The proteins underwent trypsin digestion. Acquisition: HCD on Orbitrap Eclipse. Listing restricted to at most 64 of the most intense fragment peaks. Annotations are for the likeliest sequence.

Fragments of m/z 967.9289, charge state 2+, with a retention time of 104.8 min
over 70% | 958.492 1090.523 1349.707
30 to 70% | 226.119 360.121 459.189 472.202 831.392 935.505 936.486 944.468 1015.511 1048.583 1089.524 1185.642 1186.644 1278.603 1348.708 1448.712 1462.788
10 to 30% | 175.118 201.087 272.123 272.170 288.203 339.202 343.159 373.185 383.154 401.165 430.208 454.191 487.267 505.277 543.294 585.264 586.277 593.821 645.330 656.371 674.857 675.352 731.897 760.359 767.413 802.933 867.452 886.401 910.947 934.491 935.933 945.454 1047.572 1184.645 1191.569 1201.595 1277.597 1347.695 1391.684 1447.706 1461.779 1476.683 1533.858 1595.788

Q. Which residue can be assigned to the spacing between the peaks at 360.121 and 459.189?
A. The gap is 99.068, which matches valine (V), residue mass 99.068.

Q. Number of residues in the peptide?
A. Peptide length = 19 residues.

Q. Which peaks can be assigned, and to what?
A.
| m/z | ion |
|---|---|
| 175.118 | y1+ |
| 272.170 | y2+ |
| 487.267 | y5+ |
| 645.330 | y7+ |
| 760.359 | y8+ |
| 831.392 | y9+ |
| 944.468 | y10+ |
| 1015.511 | y11+ |
| 1201.595 | y13+ |
| 1476.683 | y15+ |
| 360.121 | b3+ |
| 459.189 | b4+ |

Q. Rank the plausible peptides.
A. [+42.0106]-MEGVDC[+57.0215]SVALADSAAGSPR - 99%
Apparently also in the isolation window: EAEAAIYHLQLFEELR [z=2] - b2+ 201.087, y2+ 288.203, b4+ 401.165, b5+ 472.202, y7+ 934.491, y8+ 1047.572, y9+ 1184.645, y10+ 1347.695